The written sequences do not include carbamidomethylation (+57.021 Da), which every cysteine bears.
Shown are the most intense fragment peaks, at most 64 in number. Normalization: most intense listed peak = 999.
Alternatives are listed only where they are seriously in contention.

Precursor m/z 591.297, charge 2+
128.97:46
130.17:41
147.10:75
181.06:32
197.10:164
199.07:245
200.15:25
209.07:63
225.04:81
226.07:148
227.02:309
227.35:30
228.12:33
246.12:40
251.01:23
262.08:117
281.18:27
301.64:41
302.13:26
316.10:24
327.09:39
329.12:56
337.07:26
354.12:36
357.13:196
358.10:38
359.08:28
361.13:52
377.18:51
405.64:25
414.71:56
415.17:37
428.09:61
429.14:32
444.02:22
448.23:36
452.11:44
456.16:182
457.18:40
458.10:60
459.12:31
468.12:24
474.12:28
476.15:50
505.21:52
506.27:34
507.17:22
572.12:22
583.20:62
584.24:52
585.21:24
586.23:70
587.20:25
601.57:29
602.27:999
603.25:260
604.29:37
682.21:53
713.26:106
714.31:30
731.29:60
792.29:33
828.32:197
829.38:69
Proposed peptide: (-17.03)-QLEPEPGAMVK
Assignment confidence: high
Not ruled out: none in contention
Elemental formula: C52H84N12O17S | Matched intensity: 48% | From protein: SSU ribosomal protein S1P (Tery_4663, Q10VU3) | Protein's organism: Trichodesmium erythraeum | Measured neutral mass: 1180.579 Da | Order not fixed by the main ion series: Q1-L2
Matched peaks: 147.10 is y1+, 246.12 is y2+, 377.18 is y3+, 448.23 is y4+, 505.21 is y5+, 602.27 is y6+, 731.29 is y7+, 828.32 is y8+, 225.04 is b2+, 354.12 is b3+, 713.26 is y7-H2O+, 357.13 is y7-H2O++, 337.07 is b3-NH3+, 197.10 is a2+, 603.25 is y6+ isotope, 829.38 is y8+ isotope

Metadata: The sample was prepared from Trichodesmium erythraeum IMS101. Conditions of this sample: strain: IMS101. The proteins underwent trypsin digestion. Run on Orbitrap Fusion. The fragment scans are low resolution (about ±0.5 m/z).